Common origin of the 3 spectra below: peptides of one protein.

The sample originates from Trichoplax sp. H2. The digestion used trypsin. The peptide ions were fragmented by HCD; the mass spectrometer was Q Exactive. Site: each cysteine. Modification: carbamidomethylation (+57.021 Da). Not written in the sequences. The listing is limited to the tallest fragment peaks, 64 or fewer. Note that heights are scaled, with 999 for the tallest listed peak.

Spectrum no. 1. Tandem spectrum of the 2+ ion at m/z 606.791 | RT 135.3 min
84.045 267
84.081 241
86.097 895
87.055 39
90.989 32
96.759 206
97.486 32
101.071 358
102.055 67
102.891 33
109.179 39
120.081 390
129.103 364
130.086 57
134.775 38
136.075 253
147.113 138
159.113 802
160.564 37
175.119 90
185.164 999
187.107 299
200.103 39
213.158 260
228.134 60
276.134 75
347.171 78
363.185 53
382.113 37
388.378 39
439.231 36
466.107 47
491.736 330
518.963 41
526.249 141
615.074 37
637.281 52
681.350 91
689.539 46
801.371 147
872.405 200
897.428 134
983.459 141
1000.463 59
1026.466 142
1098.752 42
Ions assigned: 175.119 [y1 +R]; 439.231 [y3 +TY]; 681.350 [y5 +LE]; 897.428 [y7 +TD]; 1026.466 [y8 +E]; 187.107 [b2 +SV]; 159.113 [a2]; 84.045 [imm. E-H2O]; 86.097 [imm. L/I]; 102.055 [imm. E]; 136.075 [imm. Y]
Candidates:
* SVETDLETYR	98%
Likely co-fragmented peptide: LVQAFQYTDK [z=2] - 147.113 [y1]; 213.158 [b2]; 363.185 [y3]; 526.249 [y4]; 801.371 [y6]; 1000.463 [y8]

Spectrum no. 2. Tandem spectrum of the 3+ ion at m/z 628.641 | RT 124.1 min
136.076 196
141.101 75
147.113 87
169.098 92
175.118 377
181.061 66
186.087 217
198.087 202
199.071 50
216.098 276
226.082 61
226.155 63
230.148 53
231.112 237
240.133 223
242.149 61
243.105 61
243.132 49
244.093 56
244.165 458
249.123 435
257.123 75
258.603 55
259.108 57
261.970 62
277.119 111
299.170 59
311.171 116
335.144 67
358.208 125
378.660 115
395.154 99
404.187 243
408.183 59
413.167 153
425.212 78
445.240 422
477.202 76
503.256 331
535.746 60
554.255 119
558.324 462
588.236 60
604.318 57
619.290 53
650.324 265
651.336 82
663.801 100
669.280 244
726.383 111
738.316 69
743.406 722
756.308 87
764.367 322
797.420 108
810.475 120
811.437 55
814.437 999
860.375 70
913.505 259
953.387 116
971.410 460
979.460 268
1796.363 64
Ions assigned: 147.113 [y1 +K]; 244.165 [y2 +P]; 358.208 [y3 +N]; 445.240 [y4 +S]; 558.324 [y5 +L]; 743.406 [y7 +NA]; 814.437 [y8 +A]; 913.505 [y9 +V]; 169.098 [b2 +PA]; 240.133 [b3 +A]; 311.171 [b4 +A]; 425.212 [b5 +N]; 554.255 [b6 +E]; 669.280 [b7 +D]; 756.308 [b8 +S]; 971.410 [b10 +SQ]; 226.155 [y2-H2O]; 726.383 [y7-NH3]; 797.420 [y8-NH3]; 408.183 [b5-NH3]; 953.387 [b10-H2O]; 141.101 [a2]; 186.087 [int. AN]; 198.087 [int. SQ-H2O]; 216.098 [int. SQ]; 226.082 [int. NE-H2O]; 244.093 [int. NE]; 257.123 [int. AAN]; 299.170 [int. QVA]
Candidates:
* PAAANEDSSQVANALSNPK	99%

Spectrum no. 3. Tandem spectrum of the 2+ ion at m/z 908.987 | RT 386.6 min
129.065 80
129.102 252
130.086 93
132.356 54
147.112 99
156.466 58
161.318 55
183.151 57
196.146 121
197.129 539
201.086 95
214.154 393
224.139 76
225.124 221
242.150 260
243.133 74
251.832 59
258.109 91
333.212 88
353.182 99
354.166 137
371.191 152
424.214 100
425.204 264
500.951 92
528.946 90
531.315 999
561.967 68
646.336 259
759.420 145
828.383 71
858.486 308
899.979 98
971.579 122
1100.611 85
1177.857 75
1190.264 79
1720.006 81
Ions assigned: 147.112 [y1 +K]; 333.212 [y3 +SV]; 531.315 [y5 +PT]; 646.336 [y6 +D]; 759.420 [y7 +L]; 858.486 [y8 +V]; 971.579 [y9 +L]; 1100.611 [y10 +E]; 242.150 [b2 +QI]; 371.191 [b3 +E]; 129.102 [y1-H2O]; 130.086 [y1-NH3]; 224.139 [b2-H2O]; 225.124 [b2-NH3]; 353.182 [b3-H2O]; 354.166 [b3-NH3]; 424.214 [b4-H2O]; 425.204 [b4-NH3]; 828.383 [b7-H2O]; 214.154 [a2]; 899.979 [parent-H2O 2+]; 201.086 [int. EA]; 243.133 [int. IE]; 258.109 [int. QE]
Candidates:
* QIEAFQELVLDPTSVK	99%

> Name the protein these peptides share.
Caprin-1 dimerization domain-containing protein (TRIADDRAFT_62347, B3SDI8, Trichoplax adhaerens).

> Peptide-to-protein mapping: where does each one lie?
PAAANEDSSQVANALSNPK (2-20), SVETDLETYR (77-86), QIEAFQELVLDPTSVK (160-175).

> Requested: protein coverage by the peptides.
Sequence coverage: 45/396 residues, 11%.